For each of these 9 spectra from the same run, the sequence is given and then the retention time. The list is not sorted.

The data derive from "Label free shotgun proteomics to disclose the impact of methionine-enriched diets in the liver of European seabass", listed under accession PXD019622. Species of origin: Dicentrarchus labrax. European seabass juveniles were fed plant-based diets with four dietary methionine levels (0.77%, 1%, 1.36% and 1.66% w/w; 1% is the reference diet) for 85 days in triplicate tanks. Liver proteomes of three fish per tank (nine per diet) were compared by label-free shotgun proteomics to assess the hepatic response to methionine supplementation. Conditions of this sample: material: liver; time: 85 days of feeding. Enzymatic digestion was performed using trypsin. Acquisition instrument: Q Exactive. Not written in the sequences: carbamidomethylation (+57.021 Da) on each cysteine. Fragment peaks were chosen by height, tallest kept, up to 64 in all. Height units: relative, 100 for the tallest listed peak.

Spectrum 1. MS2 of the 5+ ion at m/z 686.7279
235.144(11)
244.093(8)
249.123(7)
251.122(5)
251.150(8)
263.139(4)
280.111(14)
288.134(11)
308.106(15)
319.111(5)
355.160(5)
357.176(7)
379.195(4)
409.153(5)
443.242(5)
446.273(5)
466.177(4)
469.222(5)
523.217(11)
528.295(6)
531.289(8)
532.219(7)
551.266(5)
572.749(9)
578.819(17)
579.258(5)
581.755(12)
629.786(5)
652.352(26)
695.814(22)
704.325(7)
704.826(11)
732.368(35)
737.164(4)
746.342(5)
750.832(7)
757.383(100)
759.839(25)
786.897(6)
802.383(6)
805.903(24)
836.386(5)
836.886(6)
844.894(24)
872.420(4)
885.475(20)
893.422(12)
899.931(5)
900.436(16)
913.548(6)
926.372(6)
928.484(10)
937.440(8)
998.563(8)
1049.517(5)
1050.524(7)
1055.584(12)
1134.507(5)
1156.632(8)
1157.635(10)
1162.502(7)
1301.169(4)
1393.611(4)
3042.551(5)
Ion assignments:
531.289 y4
757.383 y6 +PE
379.195 y6++
885.475 y7 +K
443.242 y7++
998.563 y8 +L
1055.584 y9 +G
528.295 y9++
1156.632 y10 +T
578.819 y10++
652.352 y11++ +F
732.368 y12++ +C
805.903 y13++ +F
899.931 y15++ +GM
926.372 b8
532.219 b9++ +H
1162.502 b10 +V
581.755 b10++
695.814 b12++ +ID
759.839 b13++ +Q
844.894 b15++ +IG
523.217 b9-H2O++
572.749 b10-H2O++
629.786 b11-NH3++
750.832 b13-H2O++
836.386 b15-NH3++
1134.507 a10
244.093 int(DQ)
249.123 int(FT)
280.111 int(FC-CO)
308.106 int(FC)
355.160 int(PEQ)
357.176 int(IDQ)
409.153 int(CFT)
466.177 int(CFTG)
836.886 b15-NH3++ iso1
1157.635 y10 iso1
Peptide: EGSSHNWQHVIDQIGMFCFTGLKPEQVER
How sure: firm
RT (min): 124.8

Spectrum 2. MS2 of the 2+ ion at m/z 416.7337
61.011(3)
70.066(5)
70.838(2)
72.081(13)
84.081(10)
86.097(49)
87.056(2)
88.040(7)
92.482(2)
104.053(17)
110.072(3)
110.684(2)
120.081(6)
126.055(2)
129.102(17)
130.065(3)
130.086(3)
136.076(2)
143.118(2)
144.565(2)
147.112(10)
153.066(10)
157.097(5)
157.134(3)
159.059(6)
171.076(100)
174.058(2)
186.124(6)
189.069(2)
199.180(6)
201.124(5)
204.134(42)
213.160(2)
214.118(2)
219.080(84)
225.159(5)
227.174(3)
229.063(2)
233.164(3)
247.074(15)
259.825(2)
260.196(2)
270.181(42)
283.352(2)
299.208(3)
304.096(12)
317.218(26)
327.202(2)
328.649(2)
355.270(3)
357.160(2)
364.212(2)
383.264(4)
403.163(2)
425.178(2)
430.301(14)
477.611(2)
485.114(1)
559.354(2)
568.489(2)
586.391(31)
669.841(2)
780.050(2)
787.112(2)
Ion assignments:
147.112 y1 +K
204.134 y2 +G
317.218 y3 +I
430.301 y4 +L
586.391 y6 +GV
247.074 b2 +DM
304.096 b3 +G
403.163 b4 +V
129.102 y1-H2O
130.086 y1-NH3
186.124 y2-H2O
299.208 y3-H2O
229.063 b2-H2O
88.040 a1
219.080 a2
157.097 int(GV)
189.069 int(MG)
199.180 int(LI-CO)
213.160 int(VL)
227.174 int(LI)
270.181 int(GVL)
383.264 int(GVLI)
72.081 immonium V
84.081 immonium K-NH3
86.097 immonium L/I
104.053 immonium M
Peptide: DMGVLIGK
How sure: firm
RT (min): 71.0

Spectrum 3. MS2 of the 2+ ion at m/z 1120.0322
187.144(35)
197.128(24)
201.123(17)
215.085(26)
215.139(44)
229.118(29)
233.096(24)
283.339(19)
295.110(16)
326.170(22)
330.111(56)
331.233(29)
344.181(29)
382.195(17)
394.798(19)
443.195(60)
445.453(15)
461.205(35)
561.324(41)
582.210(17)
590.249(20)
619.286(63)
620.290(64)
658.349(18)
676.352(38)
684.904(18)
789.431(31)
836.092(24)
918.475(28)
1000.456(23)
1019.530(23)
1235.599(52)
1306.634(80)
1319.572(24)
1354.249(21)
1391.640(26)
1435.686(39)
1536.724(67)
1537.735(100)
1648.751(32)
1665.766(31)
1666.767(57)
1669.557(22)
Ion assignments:
331.233 y3 +LAK
561.324 y5 +TE
676.352 y6 +D
789.431 y7 +L
918.475 y8 +E
1019.530 y9 +T
1235.599 y11 +DT
1306.634 y12 +A
1435.686 y13 +E
1536.724 y14 +T
1665.766 y15 +E
229.118 b2 +LD
461.205 b4 +MT
1648.751 y15-NH3
443.195 b4-H2O
201.123 a2
187.144 int(TL-CO)
197.128 int(TL-H2O)
215.085 int(MT-H2O)
215.139 int(TL)
233.096 int(MT)
326.170 int(TLE-H2O)
344.181 int(TLE)
1537.735 y14 iso1
1666.767 y15 iso1
Peptide: LDMTLETEADTTELDTELAK
How sure: firm
RT (min): 117.8

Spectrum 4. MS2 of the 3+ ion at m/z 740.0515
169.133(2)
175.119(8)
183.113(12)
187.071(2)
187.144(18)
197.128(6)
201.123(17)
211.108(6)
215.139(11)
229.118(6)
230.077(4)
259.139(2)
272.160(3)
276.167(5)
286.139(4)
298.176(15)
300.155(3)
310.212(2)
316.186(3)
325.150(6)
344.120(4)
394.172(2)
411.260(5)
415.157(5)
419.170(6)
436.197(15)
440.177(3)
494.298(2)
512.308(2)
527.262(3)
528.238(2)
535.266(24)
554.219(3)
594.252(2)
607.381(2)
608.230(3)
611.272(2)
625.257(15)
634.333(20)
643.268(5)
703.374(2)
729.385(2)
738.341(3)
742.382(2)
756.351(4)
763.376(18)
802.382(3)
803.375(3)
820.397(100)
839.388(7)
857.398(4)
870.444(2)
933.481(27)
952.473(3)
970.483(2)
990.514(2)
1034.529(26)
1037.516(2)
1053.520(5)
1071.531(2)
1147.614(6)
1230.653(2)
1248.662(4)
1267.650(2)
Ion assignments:
175.119 y1 +R
276.167 y2 +T
436.197 y3 +C
535.266 y4 +V
634.333 y5 +V
763.376 y6 +E
820.397 y7 +G
933.481 y8 +I
1034.529 y9 +T
1147.614 y10 +L
1248.662 y11 +T
229.118 b2 +EV
643.268 b6
756.351 b7 +L
857.398 b8 +T
970.483 b9 +L
1071.531 b10 +T
259.139 y2-NH3
419.170 y3-NH3
802.382 y7-H2O
803.375 y7-NH3
1230.653 y11-H2O
211.108 b2-H2O
325.150 b3-H2O
440.177 b4-H2O
554.219 b5-H2O
625.257 b6-H2O
738.341 b7-H2O
839.388 b8-H2O
952.473 b9-H2O
1053.520 b10-H2O
1267.650 b12-H2O
201.123 a2
187.071 int(GE)
187.144 int(LT-CO)
197.128 int(LT-H2O)
215.139 int(LT)
230.077 int(ND)
272.160 int(TIG)
286.139 int(GEV)
298.176 int(TLT-H2O)
300.155 int(IGE)
316.186 int(TLT)
344.120 int(NDN)
415.157 int(NDNA)
Peptide: EVNDNALTLTLTIGEVVCTR
How sure: firm
RT (min): 144.5

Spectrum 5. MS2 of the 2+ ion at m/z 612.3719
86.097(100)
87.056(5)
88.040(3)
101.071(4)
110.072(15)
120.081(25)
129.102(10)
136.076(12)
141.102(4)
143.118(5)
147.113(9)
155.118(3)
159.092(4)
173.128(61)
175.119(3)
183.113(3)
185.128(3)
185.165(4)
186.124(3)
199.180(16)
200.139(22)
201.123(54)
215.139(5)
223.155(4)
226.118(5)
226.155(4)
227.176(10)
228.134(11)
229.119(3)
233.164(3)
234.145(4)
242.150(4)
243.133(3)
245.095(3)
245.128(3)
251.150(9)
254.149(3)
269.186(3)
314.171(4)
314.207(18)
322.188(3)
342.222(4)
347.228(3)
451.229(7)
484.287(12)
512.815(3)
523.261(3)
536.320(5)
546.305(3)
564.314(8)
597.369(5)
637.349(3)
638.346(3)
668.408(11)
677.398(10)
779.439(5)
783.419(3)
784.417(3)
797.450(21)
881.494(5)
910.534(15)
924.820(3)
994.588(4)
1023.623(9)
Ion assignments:
147.113 y1 +K
234.145 y2 +S
347.228 y3 +L
484.287 y4 +H
597.369 y5 +L
668.408 y6 +A
797.450 y7 +E
910.534 y8 +L
1023.623 y9 +L
201.123 b2 +SL
314.207 b3 +L
129.102 y1-H2O
779.439 y7-H2O
183.113 b2-H2O
173.128 a2
185.128 int(AL)
199.180 int(LL-CO)
215.139 int(LE-CO)
223.155 int(LH-CO)
227.176 int(LL)
243.133 int(LE)
251.150 int(LH)
314.171 int(LEA)
322.188 int(ALH)
451.229 int(EALH)
86.097 immonium L/I
110.072 immonium H
Peptide: SLLLEALHLSK
How sure: firm
RT (min): 102.8

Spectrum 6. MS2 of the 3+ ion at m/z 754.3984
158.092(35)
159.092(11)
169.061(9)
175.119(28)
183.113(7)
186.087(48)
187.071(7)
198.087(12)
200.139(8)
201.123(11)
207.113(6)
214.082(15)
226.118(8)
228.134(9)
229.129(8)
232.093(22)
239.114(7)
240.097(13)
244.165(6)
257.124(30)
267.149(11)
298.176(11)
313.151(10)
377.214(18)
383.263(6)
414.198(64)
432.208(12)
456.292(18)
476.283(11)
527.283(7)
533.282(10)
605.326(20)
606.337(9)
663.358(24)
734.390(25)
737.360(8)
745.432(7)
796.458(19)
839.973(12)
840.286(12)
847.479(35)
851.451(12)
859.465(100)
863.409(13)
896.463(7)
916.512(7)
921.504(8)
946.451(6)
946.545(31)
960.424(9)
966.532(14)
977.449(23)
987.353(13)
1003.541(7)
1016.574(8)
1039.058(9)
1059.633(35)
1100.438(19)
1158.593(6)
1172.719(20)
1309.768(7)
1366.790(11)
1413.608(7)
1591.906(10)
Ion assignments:
175.119 y1 +R
606.337 y5
663.358 y6 +G
734.390 y7 +A
847.479 y8 +L
946.545 y9 +V
1059.633 y10 +L
1172.719 y11 +I
1309.768 y12 +H
1366.790 y13 +G
1591.906 y15 +PQ
796.458 y15++
839.973 y16++ +S
921.504 y17++ +Y
186.087 b2 +NA
257.124 b3 +A
169.061 b2-NH3
239.114 b3-H2O
240.097 b3-NH3
158.092 a2
229.129 a3
200.139 int(NL-CO)
226.118 int(PQ)
228.134 int(NL)
313.151 int(SPQ)
533.282 int(PQGHI)
Peptide: NAAYYSPQGHILVLAGFGNLR
How sure: firm
RT (min): 115.0

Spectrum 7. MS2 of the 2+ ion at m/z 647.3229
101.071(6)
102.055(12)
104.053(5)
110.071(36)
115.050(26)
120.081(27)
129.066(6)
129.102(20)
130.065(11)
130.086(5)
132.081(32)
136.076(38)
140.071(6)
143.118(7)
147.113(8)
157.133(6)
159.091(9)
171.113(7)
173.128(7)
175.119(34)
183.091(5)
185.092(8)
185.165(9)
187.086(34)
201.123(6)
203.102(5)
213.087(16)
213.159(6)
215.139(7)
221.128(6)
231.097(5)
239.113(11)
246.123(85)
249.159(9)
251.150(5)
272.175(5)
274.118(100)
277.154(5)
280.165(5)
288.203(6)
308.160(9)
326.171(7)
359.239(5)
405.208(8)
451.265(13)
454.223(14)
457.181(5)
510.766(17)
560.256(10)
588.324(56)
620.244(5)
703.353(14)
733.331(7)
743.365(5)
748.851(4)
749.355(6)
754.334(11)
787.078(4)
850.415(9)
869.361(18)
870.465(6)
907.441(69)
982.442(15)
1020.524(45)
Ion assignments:
175.119 y1 +R
288.203 y2 +I
451.265 y3 +Y
588.324 y4 +H
703.353 y5 +D
850.415 y6 +F
907.441 y7 +G
454.223 y7++
1020.524 y8 +L
510.766 y8++
274.118 b2 +SW
246.123 a2
143.118 int(LG-CO)
171.113 int(LG)
249.159 int(YI-CO)
277.154 int(YI)
457.181 int(GFDH)
110.071 immonium H
120.081 immonium F
136.076 immonium Y
159.091 immonium W
Peptide: SWLGFDHYIR
How sure: firm
RT (min): 94.3

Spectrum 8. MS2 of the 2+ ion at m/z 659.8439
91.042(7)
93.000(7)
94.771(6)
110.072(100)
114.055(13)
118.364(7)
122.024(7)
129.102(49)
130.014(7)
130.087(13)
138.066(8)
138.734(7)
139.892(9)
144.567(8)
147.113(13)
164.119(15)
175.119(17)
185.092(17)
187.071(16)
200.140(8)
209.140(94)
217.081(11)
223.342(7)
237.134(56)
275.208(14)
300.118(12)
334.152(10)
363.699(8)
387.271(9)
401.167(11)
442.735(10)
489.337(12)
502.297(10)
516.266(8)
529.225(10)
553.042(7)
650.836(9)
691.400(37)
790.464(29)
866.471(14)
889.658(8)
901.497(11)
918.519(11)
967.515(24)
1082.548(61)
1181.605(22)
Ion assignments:
147.113 y1 +K
275.208 y2 +K
489.337 y4 +TL
691.400 y6 +SD
790.464 y7 +V
918.519 y8 +Q
114.055 b1 +[+42.0106]-A
185.092 b2 +A
300.118 b3 +D
401.167 b4 +T
529.225 b5 +Q
129.102 y1-H2O
130.087 y1-NH3
901.497 y8-NH3
650.836 precursor-H2O++
Peptide: [+42.0106]-AADTQVSDTLKK
How sure: firm
RT (min): 40.0

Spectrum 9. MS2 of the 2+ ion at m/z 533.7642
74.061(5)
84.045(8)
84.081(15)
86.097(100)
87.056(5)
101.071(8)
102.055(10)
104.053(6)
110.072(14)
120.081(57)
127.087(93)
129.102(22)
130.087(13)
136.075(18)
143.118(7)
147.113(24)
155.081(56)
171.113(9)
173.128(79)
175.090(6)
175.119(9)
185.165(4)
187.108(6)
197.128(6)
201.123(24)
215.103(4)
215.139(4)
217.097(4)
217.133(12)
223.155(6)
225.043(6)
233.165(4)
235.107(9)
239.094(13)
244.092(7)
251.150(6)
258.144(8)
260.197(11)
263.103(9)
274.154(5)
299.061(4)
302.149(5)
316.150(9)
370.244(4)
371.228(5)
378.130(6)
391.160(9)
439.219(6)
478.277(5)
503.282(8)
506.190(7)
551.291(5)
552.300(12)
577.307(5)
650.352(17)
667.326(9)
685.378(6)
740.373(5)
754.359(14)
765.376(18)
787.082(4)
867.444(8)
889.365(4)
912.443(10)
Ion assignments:
147.113 y1 +K
260.197 y2 +I
503.282 y4 +DQ
650.352 y5 +F
765.376 y6 +D
912.443 y7 +F
155.081 b2 +GP
302.149 b3 +F
129.102 y1-H2O
130.087 y1-NH3
370.244 y3-H2O
371.228 y3-NH3
127.087 a2
274.154 a3
235.107 int(FD-CO)
244.092 int(DQ)
263.103 int(FD)
378.130 int(DFD)
391.160 int(FDQ)
506.190 int(DFDQ)
84.045 immonium Q-NH3
84.081 immonium K-NH3
86.097 immonium L/I
101.071 immonium Q
120.081 immonium F
Peptide: GPFDFDQIK
How sure: firm
RT (min): 95.0